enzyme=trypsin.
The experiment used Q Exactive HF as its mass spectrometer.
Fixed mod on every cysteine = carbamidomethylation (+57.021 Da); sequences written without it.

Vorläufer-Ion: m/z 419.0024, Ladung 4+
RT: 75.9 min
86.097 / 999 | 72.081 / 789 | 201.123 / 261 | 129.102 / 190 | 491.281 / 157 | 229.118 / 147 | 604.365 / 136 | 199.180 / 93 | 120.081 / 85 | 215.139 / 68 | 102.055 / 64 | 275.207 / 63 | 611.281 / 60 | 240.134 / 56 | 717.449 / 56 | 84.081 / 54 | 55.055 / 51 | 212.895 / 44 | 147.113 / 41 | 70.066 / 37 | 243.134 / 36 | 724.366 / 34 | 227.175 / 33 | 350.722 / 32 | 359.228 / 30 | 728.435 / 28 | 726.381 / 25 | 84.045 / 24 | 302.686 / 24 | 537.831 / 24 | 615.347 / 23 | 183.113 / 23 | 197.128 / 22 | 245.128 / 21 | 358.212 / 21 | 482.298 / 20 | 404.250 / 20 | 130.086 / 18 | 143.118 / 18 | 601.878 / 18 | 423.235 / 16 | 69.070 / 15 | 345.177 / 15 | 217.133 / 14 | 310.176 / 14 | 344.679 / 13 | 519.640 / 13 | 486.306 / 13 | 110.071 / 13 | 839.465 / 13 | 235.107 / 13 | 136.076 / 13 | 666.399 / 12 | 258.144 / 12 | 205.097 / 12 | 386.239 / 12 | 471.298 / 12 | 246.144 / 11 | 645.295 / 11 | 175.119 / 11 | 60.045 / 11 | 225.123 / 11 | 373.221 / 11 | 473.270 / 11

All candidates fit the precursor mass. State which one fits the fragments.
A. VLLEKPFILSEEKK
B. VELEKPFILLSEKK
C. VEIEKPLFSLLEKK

VELEKPFILLSEKK, candidate B. Matched b and y ions by option: 3 for A, 14 for B and 10 for C.

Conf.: secure, 99%
Assignments: 86.10 is imm(L/I); 72.08 is imm(V); 201.12 is a2; 129.10 is y1-H2O; 491.28 is y4; 229.12 is b2; 604.37 is y5; 199.18 is internal IL-CO; 120.08 is imm(F); 215.14 is internal EL-CO; 102.06 is imm(E); 275.21 is y2; 240.13 is internal EK-H2O; 717.45 is y6; 84.08 is imm(K-NH3); 147.11 is y1; 70.07 is imm(P); 243.13 is internal EL; 227.18 is internal IL; 359.23 is y6++; 84.05 is imm(E-H2O); 302.69 is y5++; 537.83 is y9++; 245.13 is internal PF; 358.21 is internal PFI; 482.30 is y12+++; 404.25 is y3; 130.09 is y1-NH3; 601.88 is y10++; 345.18 is internal SEK; 217.13 is internal PF-CO; 486.31 is internal KPFI; 666.40 is y11++; 258.14 is internal EK; 386.24 is y3-H2O; 471.30 is internal PFIL; 246.14 is y4++; 60.05 is imm(S); 225.12 is internal EL-H2O; 373.22 is internal KPF; 473.27 is y4-H2O